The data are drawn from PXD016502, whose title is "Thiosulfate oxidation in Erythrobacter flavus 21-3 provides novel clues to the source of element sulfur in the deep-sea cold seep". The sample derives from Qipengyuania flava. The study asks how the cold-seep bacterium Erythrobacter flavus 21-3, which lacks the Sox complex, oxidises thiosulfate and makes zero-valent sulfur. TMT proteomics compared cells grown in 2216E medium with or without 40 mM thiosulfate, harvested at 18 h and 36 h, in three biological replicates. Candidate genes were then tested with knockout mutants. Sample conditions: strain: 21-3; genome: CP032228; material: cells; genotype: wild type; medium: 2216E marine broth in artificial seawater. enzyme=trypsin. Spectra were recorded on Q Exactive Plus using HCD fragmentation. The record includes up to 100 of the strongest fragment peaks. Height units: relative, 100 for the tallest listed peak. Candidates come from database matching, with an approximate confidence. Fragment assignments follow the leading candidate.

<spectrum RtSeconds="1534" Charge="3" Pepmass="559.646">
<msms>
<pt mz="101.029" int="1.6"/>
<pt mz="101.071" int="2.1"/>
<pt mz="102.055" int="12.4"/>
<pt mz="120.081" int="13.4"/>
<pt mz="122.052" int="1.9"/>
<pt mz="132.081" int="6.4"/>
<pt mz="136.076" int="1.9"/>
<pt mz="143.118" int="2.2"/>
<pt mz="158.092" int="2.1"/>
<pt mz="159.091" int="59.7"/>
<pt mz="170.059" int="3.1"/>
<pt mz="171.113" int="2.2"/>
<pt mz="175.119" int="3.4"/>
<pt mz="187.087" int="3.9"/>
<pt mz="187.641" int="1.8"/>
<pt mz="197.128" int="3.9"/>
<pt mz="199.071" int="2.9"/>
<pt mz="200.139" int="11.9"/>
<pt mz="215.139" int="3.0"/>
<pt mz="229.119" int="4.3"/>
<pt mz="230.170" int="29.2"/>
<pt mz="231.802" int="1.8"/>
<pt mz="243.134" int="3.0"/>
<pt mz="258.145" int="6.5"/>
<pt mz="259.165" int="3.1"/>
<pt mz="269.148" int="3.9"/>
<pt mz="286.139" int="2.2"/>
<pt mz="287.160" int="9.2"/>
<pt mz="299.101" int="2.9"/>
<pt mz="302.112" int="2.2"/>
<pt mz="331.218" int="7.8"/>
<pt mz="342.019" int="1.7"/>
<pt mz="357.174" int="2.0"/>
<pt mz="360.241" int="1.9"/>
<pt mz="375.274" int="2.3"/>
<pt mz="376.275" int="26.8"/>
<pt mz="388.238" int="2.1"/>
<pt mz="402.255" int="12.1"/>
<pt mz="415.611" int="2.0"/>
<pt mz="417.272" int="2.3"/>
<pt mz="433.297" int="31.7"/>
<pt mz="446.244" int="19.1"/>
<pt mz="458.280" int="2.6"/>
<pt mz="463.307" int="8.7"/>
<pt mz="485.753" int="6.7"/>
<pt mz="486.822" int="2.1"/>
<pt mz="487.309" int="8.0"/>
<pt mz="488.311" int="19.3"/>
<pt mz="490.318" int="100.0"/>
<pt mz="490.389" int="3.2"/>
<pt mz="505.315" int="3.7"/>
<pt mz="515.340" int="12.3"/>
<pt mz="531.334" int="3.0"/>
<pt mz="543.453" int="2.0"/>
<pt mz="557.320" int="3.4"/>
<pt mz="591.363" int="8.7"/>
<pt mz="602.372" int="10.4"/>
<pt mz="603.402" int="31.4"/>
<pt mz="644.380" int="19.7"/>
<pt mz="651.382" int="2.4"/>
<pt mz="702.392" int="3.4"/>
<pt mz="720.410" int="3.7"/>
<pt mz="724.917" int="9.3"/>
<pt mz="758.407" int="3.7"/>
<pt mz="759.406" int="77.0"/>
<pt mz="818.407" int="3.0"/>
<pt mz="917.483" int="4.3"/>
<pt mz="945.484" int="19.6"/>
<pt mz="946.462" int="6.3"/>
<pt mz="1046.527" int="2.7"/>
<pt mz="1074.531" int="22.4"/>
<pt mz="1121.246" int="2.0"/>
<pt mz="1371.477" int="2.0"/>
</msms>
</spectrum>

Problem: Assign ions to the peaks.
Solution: 102.055 -> immonium E | 143.118 -> internal IG-CO | 159.091 -> immonium W | 171.113 -> internal IG | 215.139 -> internal LE-CO | 230.170 -> tag ion | 243.134 -> internal LE | 302.112 -> internal DW | 331.218 -> b_1+ | 357.174 -> internal EIGG | 376.275 -> y_1+ | 402.255 -> b_2+ | 433.297 -> y_2+ | 490.318 -> y_3+ | 515.340 -> b_3+ | 603.402 -> y_4+ | 644.380 -> b_4+ | 759.406 -> b_5+ | 945.484 -> b_6+ | 1046.527 -> a_7+ | 1074.531 -> b_7+

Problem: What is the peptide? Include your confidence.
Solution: [TMT6plex]-TALEDWEIGGK[TMT6plex]
Assignment confidence: 99%

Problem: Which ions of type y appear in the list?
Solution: y1, y2, y3 and y4.